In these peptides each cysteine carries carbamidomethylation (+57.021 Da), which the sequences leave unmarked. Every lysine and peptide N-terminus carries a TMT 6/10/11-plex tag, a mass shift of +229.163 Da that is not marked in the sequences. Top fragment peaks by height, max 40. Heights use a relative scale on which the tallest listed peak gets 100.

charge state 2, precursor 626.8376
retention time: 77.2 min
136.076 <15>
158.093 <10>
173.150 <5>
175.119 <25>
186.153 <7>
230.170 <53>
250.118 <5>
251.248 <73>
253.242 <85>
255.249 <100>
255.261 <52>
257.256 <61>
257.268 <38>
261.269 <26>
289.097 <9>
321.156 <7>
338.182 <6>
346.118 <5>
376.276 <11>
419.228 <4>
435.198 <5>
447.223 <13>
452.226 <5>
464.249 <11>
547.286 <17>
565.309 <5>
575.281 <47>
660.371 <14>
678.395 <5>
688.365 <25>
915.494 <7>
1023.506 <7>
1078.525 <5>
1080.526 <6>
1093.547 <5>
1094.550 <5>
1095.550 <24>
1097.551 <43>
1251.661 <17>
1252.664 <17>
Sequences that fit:
* GCQIINYR (confidence 0.99)
Modified residues: only the fixed ones; Error: +0.8 ppm; Bond coverage: 6 of 7; Measured neutral mass: 1251.661 Da; Specificity: one end was not made by the enzyme; Residues the ladder does not order: G1-C2
Explained peaks:
136.08 → immonium Y
158.09 → y1-NH3
175.12 → y1
230.17 → tag ion
321.16 → y2-NH3
338.18 → y2
419.23 → a2
435.20 → y3-NH3
447.22 → b2
452.23 → y3
547.29 → a3
565.31 → y4
575.28 → b3
660.37 → a4
678.40 → y5
688.37 → b4
915.49 → b6
1252.66 → parent

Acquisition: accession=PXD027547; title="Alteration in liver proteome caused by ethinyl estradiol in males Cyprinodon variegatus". The sample material stems from Cyprinodon variegatus. Sample conditions: run type: fraction series; material: liver; sex: male; TMT mix: 5 ethinyl estradiol 100 ng/L pools and 5 solvent control (DMSO) pools; time: 7 days exposure. Digestion of the proteins employed trypsin. The data come from LTQ Orbitrap Elite.